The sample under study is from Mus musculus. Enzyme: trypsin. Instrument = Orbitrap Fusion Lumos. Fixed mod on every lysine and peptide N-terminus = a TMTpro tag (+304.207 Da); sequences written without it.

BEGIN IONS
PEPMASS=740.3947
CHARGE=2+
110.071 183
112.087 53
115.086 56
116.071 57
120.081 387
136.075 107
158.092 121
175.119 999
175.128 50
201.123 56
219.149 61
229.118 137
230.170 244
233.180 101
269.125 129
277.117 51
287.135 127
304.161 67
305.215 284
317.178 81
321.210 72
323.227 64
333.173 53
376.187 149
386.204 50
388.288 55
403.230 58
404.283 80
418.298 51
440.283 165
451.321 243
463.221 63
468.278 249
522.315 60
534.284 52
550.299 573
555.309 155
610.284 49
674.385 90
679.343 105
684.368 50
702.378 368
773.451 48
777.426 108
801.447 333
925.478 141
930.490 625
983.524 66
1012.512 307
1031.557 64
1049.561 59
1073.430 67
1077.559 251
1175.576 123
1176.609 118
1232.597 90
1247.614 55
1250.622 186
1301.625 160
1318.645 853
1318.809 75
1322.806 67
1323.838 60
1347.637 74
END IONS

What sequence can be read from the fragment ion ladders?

Precursor record: m/z 740.3947 | charge 2+ | neutral mass 1478.775 Da.

Take water plus a proton (19.018) as the start and read the y series from the C-terminus:
y1 175.119: +156.101 = R
y2 304.161: +129.042 = E
y3 403.230: +99.069 = V
y4 550.299: +147.069 = F
y5 679.343: +129.044 = E
y7 925.478: +246.135 = maybe F + V; order not shown
y8 1012.512: +87.034 = S
Whole peptide (MH+) minus the last y ion: 467.27 = Y with the terminal +304.21

b series | from N-terminus | start H+ (1.007):
b1 468.278: +467.271 = Y with the terminal +304.21
b2 555.309: +87.031 = S
b3 702.378: +147.069 = F
b4 801.447: +99.069 = V
b5 930.490: +129.043 = E
b6 1077.559: +147.069 = F
Delta mass, final b ion to full peptide (MH+ minus water): 384.21 = an unassigned stretch

Match: YSFVEFVER, calculated mass 1478.773 Da.

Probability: 99%
Peak identities:
175.12  y1
304.16  y2
403.23  y3
550.30  y4
679.34  y5
925.48  y7
1012.51  y8
468.28  b1
555.31  b2
702.38  b3
801.45  b4
930.49  b5
1077.56  b6
158.09  y1-NH3
287.14  y2-NH3
386.20  y3-NH3
684.37  b3-H2O
440.28  a1
674.39  a3
773.45  a4
1049.56  a6
201.12  int VE-CO
229.12  int VE
277.12  int EF
376.19  int FVE
463.22  int SFVE
112.09  imm. R-NH3
120.08  imm. F
136.08  imm. Y
305.22  cleaved tag